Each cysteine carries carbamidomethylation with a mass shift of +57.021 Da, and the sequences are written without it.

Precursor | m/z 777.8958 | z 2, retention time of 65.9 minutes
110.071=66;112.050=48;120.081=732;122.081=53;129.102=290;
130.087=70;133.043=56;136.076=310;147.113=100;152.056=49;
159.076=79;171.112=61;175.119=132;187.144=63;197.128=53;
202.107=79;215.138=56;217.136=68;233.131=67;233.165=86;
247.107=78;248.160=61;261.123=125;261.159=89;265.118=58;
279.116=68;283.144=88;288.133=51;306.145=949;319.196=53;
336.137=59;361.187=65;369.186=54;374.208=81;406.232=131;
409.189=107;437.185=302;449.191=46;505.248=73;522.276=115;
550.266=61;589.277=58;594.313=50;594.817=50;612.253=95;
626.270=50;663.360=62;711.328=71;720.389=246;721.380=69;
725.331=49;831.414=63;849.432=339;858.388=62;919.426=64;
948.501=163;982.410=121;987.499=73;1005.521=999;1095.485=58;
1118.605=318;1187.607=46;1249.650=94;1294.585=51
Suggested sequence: TGFMIGVEGGSLSATK (prob. 0.99)
Explained intensity: 66%; Cleavages seen: 12 of 15
Peak assignments:
- 147.11: y1
- 248.16: y2
- 319.20: y3
- 406.23: y4
- 663.36: y7
- 720.39: y8
- 849.43: y9
- 948.50: y10
- 1005.52: y11
- 1118.61: y12
- 1249.65: y13
- 159.08: b2
- 306.15: b3
- 437.19: b4
- 550.27: b5
- 129.10: y1-H2O
- 130.09: y1-NH3
- 831.41: y9-H2O
- 288.13: b3-H2O
- 589.28: b6-H2O
- 409.19: a4
- 522.28: a5
- 171.11: internal-IG
- 279.12: internal-FM
- 336.14: internal-GFM
- 120.08: F immonium

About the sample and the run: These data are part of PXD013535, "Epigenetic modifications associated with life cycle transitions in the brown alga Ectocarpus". Sample origin: Ectocarpus siliculosus. Recorded for this sample: strain: Ec32; material: histones from isolated nuclei; extract: acid-extracted histones, SDS-PAGE gel band, protease digest. Proteolytic enzyme: trypsin. Instrument: Q Exactive HF-X (fragmentation by HCD).